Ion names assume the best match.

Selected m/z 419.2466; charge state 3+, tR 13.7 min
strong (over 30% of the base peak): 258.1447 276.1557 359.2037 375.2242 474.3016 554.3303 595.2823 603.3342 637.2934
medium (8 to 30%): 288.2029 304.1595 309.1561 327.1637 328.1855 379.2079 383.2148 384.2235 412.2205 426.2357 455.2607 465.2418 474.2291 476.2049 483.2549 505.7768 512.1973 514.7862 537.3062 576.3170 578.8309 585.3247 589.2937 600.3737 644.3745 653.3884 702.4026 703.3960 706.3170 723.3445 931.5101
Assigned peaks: y2 +EK (276.1557); y3 +V (375.2242); y5 +EV (603.3342); y6 +V (702.4026); y9 +GTA (931.5101); y10 2+ +P (514.7862); y11 2+ +K (578.8309); b6 (554.3303); y2-H2O (258.1447); y5-H2O (585.3247); y10-H2O 2+ (505.7768); b6-NH3 (537.3062); b8-NH3 2+ (383.2148); internal PGTA (327.1637); internal VEV (328.1855); internal KPGT (384.2235); internal PGTAV (426.2357)
Proposed peptide: VKPGTAVEVVEK
ID confidence: high, 99%
Other contenders: -
Mods: none
Elemental formula: C56H98N14O18
Monoisotopic mass: 1254.7184 Da
Precursor mass error: -0.3 ppm
Bonds covered: 7 of 11
From protein: Small ribosomal subunit protein uS4A (rpsD1, Q1D749)
Protein positions: 139-150
Organism: Myxococcus xanthus
Precursor neutral mass: 1254.718 Da
Order not shown by the fragments: G4-A6, E8-V9, E11-K12

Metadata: Sample: Myxococcus xanthus DK 1622. Conditions of this sample: strain: DK1622 background; material: cells. The digestion used trypsin. Fragmentation by HCD; spectra measured on Orbitrap Exploris 480.